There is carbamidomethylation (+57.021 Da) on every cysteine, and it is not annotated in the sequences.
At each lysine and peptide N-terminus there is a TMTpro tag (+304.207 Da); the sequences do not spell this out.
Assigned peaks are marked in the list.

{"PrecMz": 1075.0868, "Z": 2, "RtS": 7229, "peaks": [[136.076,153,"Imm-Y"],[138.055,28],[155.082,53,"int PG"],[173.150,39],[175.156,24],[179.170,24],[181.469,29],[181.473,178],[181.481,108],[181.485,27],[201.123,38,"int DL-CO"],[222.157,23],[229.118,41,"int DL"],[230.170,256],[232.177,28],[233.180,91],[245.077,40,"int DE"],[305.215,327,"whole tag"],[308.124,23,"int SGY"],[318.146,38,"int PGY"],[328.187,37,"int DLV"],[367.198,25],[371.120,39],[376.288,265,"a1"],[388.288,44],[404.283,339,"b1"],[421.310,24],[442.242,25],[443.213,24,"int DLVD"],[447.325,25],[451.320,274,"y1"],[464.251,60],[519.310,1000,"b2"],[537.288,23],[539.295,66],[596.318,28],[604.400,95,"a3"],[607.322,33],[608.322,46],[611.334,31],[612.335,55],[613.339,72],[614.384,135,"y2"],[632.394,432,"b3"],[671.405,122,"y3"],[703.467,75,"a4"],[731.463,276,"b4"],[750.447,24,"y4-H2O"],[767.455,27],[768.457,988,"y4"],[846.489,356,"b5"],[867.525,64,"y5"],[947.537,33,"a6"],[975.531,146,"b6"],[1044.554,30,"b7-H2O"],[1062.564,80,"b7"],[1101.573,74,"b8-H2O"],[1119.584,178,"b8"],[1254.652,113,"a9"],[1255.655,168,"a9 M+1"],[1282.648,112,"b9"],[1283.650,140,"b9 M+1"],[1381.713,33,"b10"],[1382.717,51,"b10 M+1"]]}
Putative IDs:
1. VDLVDESGYVPGYK | 0.99
Modifications: only the fixed ones
Error: -0.4 ppm
Cleavages seen: 13 of 13
From protein: Tubulin polymerization-promoting protein (Tppp, Q7TQD2)
Organism: Mus musculus
Order taken from the database: none

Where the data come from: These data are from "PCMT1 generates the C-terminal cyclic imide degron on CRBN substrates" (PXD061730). The study's record names Homo sapiens and Mus musculus. Sample conditions: run type: fraction series; material: hippocampus; tmt channels: wild type and Crbn knockout mice (4 each); fraction: 4. Proteins were digested with trypsin. The measurements used Orbitrap Eclipse as the mass spectrometer and HCD for fragmentation.